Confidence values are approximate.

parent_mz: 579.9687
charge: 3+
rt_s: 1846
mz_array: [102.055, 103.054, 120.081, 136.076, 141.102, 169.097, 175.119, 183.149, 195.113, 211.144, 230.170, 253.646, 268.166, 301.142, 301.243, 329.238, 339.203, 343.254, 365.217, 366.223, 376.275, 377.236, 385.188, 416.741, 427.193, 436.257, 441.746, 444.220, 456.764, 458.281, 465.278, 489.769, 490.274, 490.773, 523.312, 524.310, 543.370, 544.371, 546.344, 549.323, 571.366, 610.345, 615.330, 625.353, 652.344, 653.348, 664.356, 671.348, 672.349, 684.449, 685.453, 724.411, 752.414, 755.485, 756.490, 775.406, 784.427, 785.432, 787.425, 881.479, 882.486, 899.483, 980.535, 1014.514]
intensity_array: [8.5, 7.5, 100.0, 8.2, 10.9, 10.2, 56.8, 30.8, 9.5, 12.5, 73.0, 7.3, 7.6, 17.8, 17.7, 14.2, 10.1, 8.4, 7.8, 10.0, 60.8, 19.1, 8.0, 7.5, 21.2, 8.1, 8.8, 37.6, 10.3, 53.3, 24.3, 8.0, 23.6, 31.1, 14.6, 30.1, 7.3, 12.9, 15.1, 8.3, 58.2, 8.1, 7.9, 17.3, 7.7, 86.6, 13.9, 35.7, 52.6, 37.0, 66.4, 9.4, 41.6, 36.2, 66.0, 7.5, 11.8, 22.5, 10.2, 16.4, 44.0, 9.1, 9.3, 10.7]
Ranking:
  [TMT6plex]-FFEVFDNSM[Oxidation]K[TMT6plex] 0.99
Calculated mass: 1736.8849 Da
Share of listed intensity explained: 34%
Backbone bonds with an ion: 9 of 9
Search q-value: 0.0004
Taxon: Gallus gallus
Observed mass: 1736.884 Da
Residues whose order the peaks leave open: none
Peak labels: {"376.275": "y1 +K[TMT6plex]", "523.312": "y2 +M[Oxidation]", "610.345": "y3 +S", "377.236": "b1 +[TMT6plex]-F", "524.310": "b2 +F", "653.348": "b3 +E", "752.414": "b4 +V", "899.483": "b5 +F", "1014.514": "b6 +D", "253.646": "y2-NH3++", "546.344": "y3-CH4SO", "881.479": "b5-H2O", "625.353": "a3", "102.055": "E immonium", "120.081": "F immonium", "230.170": "whole tag"}

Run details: Organism(s): Gallus gallus. Sample conditions: strain: specific-pathogen-free chicken; material: bursa of Fabricius; fraction: 5. Enzymatic digestion was performed using trypsin. The measurements used Q Exactive Plus as the mass spectrometer and HCD for fragmentation.